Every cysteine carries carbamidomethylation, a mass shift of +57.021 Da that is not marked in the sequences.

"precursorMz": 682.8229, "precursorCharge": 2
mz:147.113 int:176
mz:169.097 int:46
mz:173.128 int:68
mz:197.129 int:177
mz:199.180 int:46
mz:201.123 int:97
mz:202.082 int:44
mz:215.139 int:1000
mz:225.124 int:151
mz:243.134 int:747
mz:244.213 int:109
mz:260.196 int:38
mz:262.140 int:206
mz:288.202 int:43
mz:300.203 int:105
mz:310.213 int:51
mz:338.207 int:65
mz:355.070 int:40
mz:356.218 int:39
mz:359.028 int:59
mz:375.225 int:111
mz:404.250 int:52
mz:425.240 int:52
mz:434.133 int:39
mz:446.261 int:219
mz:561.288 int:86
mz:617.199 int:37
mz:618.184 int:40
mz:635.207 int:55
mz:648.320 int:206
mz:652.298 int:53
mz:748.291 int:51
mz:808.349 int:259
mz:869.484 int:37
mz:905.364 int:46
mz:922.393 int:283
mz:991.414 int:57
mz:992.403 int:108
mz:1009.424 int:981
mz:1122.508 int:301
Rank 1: ELISNCSDALDK
Est. probability: 0.99
Modifications: only the fixed ones
Elemental formula: C55H93N15O23S
Explained intensity: 84%
Assignments: 147.113 is y1 | 173.128 is internal IS-CO | 201.123 is internal IS | 202.082 is internal SN | 215.139 is a2 | 225.124 is b2-H2O | 243.134 is b2 | 262.140 is y2 | 338.207 is b3-H2O | 356.218 is b3 | 375.225 is y3 | 425.240 is b4-H2O | 434.133 is internal CSDA | 446.261 is y4 | 561.288 is y5 | 648.320 is y6 | 808.349 is y7 | 905.364 is y8-NH3 | 922.393 is y8 | 991.414 is y9-H2O | 992.403 is y9-NH3 | 1009.424 is y9 | 1122.508 is y10

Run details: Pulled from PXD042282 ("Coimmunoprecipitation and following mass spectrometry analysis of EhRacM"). The sample under study is from Entamoeba histolytica HM-1:IMSS. Recorded for this sample: strain: HM-1:IMSS; material: trophozoites; genotype: HA-EhRacM overexpression; treatment: DSP crosslinking; medium: BIS medium; extract: anti-HA co-immunoprecipitation eluate. Digested with trypsin. The mass spectrometer was Orbitrap Fusion Lumos.